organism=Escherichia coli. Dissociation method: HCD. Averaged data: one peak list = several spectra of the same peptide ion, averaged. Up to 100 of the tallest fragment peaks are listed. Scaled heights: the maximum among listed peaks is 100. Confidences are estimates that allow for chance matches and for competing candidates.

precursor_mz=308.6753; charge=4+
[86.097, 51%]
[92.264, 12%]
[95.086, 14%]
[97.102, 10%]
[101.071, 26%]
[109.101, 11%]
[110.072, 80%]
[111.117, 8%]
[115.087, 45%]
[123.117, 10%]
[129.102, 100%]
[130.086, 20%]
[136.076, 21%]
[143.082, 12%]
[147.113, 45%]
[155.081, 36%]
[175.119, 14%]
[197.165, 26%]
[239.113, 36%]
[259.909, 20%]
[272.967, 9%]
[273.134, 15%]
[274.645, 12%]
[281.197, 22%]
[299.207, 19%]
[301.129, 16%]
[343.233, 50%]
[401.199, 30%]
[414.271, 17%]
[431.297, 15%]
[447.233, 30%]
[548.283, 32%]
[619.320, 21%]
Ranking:
1) KTLAQAATHYK - near certain, 99%
Mods: none | Molecular formula: C55H90N16O16 | Protein match: Methyl-accepting chemotaxis protein II (tar, P07017) | Location: 95-105 | Organism: Escherichia coli | Residues whose order the peaks leave open: K1-L3, Q5-A6, H9-Y10
Peak labels: imm. L/I 86.10; imm. Q 101.07; imm. H 110.07; int(AA-CO) 115.09; y1-H2O 129.10; y1-NH3 130.09; imm. Y 136.08; int(AA) 143.08; y1 147.11; int(TH) 239.11; int(HY-CO) 273.13; y4^2+ 274.65; int(HY) 301.13; b3 343.23; y7-NH3^2+ 401.20; b4 414.27; y3 447.23; y4 548.28; y5 619.32